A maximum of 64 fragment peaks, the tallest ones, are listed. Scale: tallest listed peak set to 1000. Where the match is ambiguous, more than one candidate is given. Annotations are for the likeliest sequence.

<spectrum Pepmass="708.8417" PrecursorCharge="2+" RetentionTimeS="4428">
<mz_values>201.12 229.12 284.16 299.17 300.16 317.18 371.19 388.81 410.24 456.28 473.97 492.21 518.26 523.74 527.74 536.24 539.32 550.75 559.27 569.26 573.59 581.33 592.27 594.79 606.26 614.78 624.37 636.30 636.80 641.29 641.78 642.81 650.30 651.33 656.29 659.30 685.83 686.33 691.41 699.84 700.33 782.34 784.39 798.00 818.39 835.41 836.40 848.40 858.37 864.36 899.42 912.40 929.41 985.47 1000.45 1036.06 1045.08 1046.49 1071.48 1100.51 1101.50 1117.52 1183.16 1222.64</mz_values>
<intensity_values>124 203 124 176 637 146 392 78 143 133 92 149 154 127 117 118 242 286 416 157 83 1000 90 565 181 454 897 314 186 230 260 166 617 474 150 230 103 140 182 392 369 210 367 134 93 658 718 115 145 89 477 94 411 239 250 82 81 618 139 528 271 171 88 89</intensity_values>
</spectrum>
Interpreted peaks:
y3 317.18
y5 569.26
y6 656.29
y7 784.39
y8 899.42
y9 1046.49
y9++ 523.74
y10 1117.52
y10++ 559.27
y11++ 594.79
y12++ 651.33
b2 229.12
b3 300.16
b4 371.19
b5 518.26
b9 985.47
b10 1100.51
b10++ 550.75
b11++ 614.78
b12++ 650.30
y3-H2O 299.17
y12-NH3++ 642.81
b11-NH3++ 606.26
b12-H2O++ 641.29
b12-NH3++ 641.78
prec-H2O++ 699.84
prec-NH3++ 700.33
Sequence: DLAAFDKSHDQAV
Confidence in the match: almost certain, 99%
Chemical formula: C61H93N17O22
Calculated monoisotopic mass: 1415.6681 Da
Mass error: +0.5 ppm
Bond coverage: 12 of 12
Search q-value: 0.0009
Source protein: Leukotriene A-4 hydrolase (LTA4H, P09960)
Neutral mass: 1415.669 Da
Order taken from the database: none

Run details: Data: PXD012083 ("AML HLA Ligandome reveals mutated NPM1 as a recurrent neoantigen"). The sample material stems from Homo sapiens. Recorded for this sample: material: peripheral blood mononuclear cells; clinical group: acute myeloid leukemia; extract: HLA-bound peptides (immunoprecipitation). Digestion: none; peptides measured without protease treatment. Peptides were fragmented with CID.